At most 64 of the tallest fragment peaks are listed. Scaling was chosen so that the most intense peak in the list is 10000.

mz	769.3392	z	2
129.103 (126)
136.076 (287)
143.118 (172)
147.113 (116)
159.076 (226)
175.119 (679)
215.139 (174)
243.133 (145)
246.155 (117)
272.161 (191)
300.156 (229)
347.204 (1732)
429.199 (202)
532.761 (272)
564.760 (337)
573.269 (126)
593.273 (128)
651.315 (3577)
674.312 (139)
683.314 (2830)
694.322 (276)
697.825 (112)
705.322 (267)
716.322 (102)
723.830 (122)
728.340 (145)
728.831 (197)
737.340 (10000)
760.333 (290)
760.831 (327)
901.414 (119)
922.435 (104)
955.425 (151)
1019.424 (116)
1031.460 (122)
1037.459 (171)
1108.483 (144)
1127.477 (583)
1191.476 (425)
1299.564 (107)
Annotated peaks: 175.119 (y1) | 246.155 (y2) | 347.204 (y3) | 573.269 (y10^2) | 683.314 (y12^2) | 1191.476 (b11) | 1031.460 (y9-NH3) | 564.760 (y10-NH3^2) | 593.273 (y11-NH3^2) | 651.315 (y12-CH4SO^2) | 674.312 (y12-H2O^2) | 1127.477 (b11-CH4SO) | 1299.564 (b13-CH4SO) | 737.340 (precursor-CH4SO^2) | 760.333 (precursor-H2O^2) | 760.831 (precursor-NH3^2) | 136.076 (imm Y)
Top candidate: GDYGPPGREM[Oxidation]DTAR (prob. 0.80) or GDYGPP[Oxidation]GREMDTAR (prob. 0.05)

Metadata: The origin of the sample is Homo sapiens. Recorded for this sample: treatment: bait: biotinylated LINC00955 RNA probe. Protein digestion was performed with trypsin. The fragmentation method was HCD, and the measurements were made on Q Exactive HF.